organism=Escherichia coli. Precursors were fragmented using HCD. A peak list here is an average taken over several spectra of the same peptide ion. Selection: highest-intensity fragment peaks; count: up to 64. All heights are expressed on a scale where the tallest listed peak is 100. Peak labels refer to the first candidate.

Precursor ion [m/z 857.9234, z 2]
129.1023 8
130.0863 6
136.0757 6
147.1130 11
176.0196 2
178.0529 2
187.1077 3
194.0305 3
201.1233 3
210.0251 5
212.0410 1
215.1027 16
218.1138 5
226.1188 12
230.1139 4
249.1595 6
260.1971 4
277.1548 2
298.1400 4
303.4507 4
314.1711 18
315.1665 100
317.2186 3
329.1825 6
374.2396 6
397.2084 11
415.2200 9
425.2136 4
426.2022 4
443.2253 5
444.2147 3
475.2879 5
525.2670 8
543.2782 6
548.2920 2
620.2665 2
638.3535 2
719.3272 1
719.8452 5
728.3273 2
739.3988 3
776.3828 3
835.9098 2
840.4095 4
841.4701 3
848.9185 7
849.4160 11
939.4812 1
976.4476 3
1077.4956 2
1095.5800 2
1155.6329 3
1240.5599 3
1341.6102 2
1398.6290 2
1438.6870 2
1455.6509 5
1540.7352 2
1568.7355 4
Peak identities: {"y1-H2O": 129.1023, "y1-NH3": 130.0863, "immonium Y": 136.0757, "y1": 147.1130, "a2": 249.1595, "y2": 260.1971, "b2": 277.1548, "y3": 317.2186, "internal TGGL": 329.1825, "y4": 374.2396, "y5": 475.2879, "y10^2": 548.2920, "b6": 620.2665, "y6": 638.3535, "b14-H2O^2": 719.3272, "y14^2": 719.8452, "b14^2": 728.3273, "y7": 739.3988, "precursor-H2O^2": 848.9185, "precursor-NH3^2": 849.4160, "y9": 939.4812, "b9": 976.4476, "b10": 1077.4956, "y10": 1095.5800, "b11": 1240.5599, "b12": 1341.6102, "b13": 1398.6290, "y14": 1438.6870, "b14": 1455.6509, "a15": 1540.7352, "b15": 1568.7355}
Sequence: YIGNGDRAETYTGGLK
Certainty: 99%
Modifications: none
Chemical formula: C74H115N21O26
Monoisotopic mass: 1713.8322 Da
Matched intensity: 34%
Backbone bonds with an ion: 10 of 15
From protein: Outer membrane porin C (ompC, P06996)
Residues: 232-247
Order taken from the database: Y1-I2, G3-D6, A8-E9